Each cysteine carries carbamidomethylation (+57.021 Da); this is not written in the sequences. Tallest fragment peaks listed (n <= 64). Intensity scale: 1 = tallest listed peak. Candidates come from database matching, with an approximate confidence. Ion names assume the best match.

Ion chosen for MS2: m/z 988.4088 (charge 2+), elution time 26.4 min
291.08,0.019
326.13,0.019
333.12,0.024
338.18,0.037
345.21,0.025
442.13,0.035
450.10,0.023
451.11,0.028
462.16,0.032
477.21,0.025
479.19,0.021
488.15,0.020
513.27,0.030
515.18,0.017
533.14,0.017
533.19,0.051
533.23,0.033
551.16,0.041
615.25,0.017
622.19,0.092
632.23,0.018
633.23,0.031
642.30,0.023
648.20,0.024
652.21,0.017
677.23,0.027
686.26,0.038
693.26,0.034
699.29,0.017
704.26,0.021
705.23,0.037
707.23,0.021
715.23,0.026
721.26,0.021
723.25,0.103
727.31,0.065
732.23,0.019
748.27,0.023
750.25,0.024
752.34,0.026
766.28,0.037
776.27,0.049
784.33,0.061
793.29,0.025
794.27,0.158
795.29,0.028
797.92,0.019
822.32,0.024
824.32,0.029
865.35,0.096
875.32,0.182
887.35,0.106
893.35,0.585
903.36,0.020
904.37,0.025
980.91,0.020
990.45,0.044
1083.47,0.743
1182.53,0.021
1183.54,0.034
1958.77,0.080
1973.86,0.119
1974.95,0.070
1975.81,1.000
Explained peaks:
- 333.12: b3+
- 338.18: y2+
- 462.16: b4+
- 533.23: y9-H2O++
- 622.19: b5+
- 705.23: b6-H2O+
- 723.25: b6+
- 727.31: y6+
- 766.28: a7+
- 776.27: b7-H2O+
- 794.27: b7+
- 865.35: a8+
- 875.32: b8-H2O+
- 887.35: y7+
- 893.35: b8+
- 1083.47: y9+
- 1182.53: y10+
- 1975.81: parent+
Proposed peptide: ATCECTAVPVCCGTAYR
Posterior probability: 99%
Modified residues: only the fixed ones
Chemical formula: C78H126N24O28S4
Calculated mass: 1974.8056 Da
Error: -1.3 ppm
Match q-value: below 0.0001

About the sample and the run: Protein digestion was performed with trypsin.